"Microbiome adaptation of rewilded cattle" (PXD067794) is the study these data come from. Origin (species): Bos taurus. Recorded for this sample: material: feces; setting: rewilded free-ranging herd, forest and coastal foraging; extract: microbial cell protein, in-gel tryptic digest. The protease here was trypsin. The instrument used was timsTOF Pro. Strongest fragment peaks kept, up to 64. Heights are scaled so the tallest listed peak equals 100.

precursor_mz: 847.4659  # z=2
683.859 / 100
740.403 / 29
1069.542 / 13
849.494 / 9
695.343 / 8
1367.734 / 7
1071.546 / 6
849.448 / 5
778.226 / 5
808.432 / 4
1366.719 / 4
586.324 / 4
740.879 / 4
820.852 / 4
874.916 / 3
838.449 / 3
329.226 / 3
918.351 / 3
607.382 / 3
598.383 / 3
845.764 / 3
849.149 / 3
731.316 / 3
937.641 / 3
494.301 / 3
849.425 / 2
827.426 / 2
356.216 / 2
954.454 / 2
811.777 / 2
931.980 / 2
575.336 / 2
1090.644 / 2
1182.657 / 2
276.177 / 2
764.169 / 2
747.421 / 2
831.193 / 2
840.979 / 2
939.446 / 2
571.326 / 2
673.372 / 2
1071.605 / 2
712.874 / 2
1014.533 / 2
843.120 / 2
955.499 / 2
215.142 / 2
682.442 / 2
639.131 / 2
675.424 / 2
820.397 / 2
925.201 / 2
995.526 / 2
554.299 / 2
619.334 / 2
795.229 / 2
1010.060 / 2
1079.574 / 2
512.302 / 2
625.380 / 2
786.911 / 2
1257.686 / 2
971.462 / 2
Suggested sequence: TLLPSLGGFLGAQYTR (confidence 90%)
Chemical formula: C78H124N20O22
Calculated monoisotopic mass: 1692.9199 Da
Mass error: -1.6 ppm
Matched intensity: 56%
Bonds covered: 7 of 15
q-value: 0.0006
From protein: Translocator protein (TSPO, P30535)
Species: Bos taurus
Annotated peaks: {"b2": 215.142, "b5-H2O": 494.301, "b5": 512.302, "b6-H2O": 607.382, "b6": 625.380, "y13²⁺": 683.859, "y6": 695.343, "y14²⁺": 740.403, "y7": 808.432, "prec-H2O²⁺": 838.449, "y8": 955.499, "y10": 1069.542, "y13": 1366.719}